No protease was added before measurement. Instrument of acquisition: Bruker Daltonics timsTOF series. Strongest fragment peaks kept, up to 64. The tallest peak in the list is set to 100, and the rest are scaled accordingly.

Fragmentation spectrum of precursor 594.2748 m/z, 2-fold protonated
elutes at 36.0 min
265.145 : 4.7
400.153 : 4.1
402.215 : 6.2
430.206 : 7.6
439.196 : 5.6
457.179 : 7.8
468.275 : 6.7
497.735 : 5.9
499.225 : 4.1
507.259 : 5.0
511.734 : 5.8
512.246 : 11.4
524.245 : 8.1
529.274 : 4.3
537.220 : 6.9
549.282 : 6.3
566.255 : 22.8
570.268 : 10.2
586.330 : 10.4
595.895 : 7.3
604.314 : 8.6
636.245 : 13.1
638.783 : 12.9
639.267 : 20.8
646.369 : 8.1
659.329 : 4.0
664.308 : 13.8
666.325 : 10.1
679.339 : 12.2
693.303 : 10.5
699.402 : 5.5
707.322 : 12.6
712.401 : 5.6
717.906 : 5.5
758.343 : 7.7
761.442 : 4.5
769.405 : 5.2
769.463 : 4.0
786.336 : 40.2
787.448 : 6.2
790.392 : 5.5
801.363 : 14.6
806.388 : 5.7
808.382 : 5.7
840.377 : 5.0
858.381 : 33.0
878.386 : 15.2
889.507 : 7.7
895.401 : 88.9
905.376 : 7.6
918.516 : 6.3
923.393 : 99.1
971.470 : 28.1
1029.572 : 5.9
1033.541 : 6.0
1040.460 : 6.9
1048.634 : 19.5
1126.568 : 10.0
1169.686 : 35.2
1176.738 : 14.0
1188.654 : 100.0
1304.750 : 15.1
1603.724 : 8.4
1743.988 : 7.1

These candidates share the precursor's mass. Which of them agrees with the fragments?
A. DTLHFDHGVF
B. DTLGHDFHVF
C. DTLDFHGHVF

B = DTLGHDFHVF.

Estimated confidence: 0.99
Annotated peaks:
internal HDF: 400.153
y3: 402.215
internal GHDF: 457.179
internal DFHV: 499.225
b9 2+: 511.734
b5: 524.245
internal HDFH: 537.220
y4: 549.282
b6: 639.267
y5: 664.308
a7: 758.343
b7: 786.336
y6: 801.363
y7-H2O: 840.377
y7: 858.381
a8: 895.401
b8-H2O: 905.376
b8: 923.393
y8: 971.470